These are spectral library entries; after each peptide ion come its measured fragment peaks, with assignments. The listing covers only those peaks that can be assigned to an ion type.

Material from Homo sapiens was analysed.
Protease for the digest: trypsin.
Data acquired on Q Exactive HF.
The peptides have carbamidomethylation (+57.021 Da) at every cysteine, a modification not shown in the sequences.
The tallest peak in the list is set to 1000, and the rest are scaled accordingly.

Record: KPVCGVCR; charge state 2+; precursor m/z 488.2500
[
m/z=175.119 | h=450 | ion=y1
m/z=226.156 | h=118 | ion=b2
m/z=424.201 | h=130 | ion=y7²⁺
m/z=491.244 | h=125 | ion=y4
m/z=651.266 | h=649 | ion=y5
m/z=750.339 | h=466 | ion=y6
m/z=847.393 | h=1000 | ion=y7
]
Posterior probability: 0.90

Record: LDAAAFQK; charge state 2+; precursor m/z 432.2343
[
m/z=120.081 | h=261 | ion=immonium F
m/z=129.102 | h=1000 | ion=y1-H2O
m/z=130.086 | h=266 | ion=y1-NH3
m/z=147.113 | h=262 | ion=y1
m/z=201.123 | h=254 | ion=a2
m/z=214.119 | h=41 | ion=int. AAA
m/z=229.119 | h=204 | ion=b2
m/z=258.110 | h=74 | ion=int. DAA
m/z=258.145 | h=184 | ion=y2-NH3
m/z=275.171 | h=101 | ion=y2
m/z=329.145 | h=52 | ion=int. DAAA
m/z=422.241 | h=79 | ion=y3
m/z=493.275 | h=67 | ion=y4
m/z=564.321 | h=57 | ion=y5
m/z=635.346 | h=98 | ion=y6
m/z=750.375 | h=192 | ion=y7
]
Posterior probability: 0.99